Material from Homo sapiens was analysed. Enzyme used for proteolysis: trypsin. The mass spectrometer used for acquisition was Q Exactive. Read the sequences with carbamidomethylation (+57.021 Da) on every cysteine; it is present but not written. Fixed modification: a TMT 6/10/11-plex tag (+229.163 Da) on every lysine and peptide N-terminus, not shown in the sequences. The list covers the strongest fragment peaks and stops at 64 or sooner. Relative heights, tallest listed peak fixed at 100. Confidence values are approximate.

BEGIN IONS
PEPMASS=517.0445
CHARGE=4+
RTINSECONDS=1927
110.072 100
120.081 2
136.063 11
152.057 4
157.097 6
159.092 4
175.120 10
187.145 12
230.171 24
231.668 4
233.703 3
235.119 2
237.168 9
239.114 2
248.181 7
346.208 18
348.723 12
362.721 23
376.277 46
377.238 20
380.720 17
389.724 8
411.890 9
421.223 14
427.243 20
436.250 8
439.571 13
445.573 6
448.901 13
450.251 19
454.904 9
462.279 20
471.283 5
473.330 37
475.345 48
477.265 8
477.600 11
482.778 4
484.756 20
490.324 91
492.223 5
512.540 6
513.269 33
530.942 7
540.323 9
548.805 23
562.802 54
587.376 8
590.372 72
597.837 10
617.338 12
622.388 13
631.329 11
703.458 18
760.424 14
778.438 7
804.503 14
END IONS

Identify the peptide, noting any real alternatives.
- FIPHEN(+0.98)GVHTIDVK (confidence 0.99)

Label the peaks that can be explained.
imm(H)	110.072
b2+	490.324
y3+	590.372
b8++	562.802
y2+	475.345
y1+	376.277
b7++	513.269
cleaved tag	230.171
b4++	362.721
b6++	484.756
y6-H2O++	462.279
b1+	377.238
b5++	427.243
y4+	703.458
y5+	804.503
b9+++	421.223
b9++	631.329
y9-H2O++	597.837
b10+++	454.904
y8-H2O++	540.323
b3+	587.376
b12+++	530.942
prec-H2O++++	512.540
GV internal	157.097
y6++	471.283
PH internal	235.119
HT internal	239.114
imm(F)	120.081